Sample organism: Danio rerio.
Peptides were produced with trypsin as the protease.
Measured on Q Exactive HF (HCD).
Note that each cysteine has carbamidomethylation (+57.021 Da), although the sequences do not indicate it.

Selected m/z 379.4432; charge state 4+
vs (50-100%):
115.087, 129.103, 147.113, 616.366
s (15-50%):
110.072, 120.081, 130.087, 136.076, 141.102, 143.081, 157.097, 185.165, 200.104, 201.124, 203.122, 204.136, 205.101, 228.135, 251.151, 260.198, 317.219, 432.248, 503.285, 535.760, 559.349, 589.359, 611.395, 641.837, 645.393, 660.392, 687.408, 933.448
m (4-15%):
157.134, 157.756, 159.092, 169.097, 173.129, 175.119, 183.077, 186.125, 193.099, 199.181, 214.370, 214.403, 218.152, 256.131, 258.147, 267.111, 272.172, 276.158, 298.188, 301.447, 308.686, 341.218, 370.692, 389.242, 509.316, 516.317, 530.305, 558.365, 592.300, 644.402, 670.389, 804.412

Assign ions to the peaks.
immonium H = 110.072, y1-18 = 129.103, y1-17 = 130.087, y1 = 147.113, y2-18 = 186.125, y2 = 204.136, a2 = 205.101, y3 = 317.219, y4 = 432.248, y9^2 = 535.760, y10^2 = 592.300, y11^2 = 641.837, y7 = 804.412, y8 = 933.448

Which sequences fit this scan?
TMVIHEKEDDLGK
Est. probability: 99%
Not ruled out: none in contention

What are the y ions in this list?
y1, y2, y3, y4, y7, y8, y9, y10 and y11.

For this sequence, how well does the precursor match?
Expected m/z 379.4434; deviation -0.6 ppm.

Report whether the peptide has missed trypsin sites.
The sequence shows 1: after K7.

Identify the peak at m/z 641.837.
m/z 641.837 is due to y11^2, that is, the last 11 residues (VIHEKEDDLGK), charge 2+.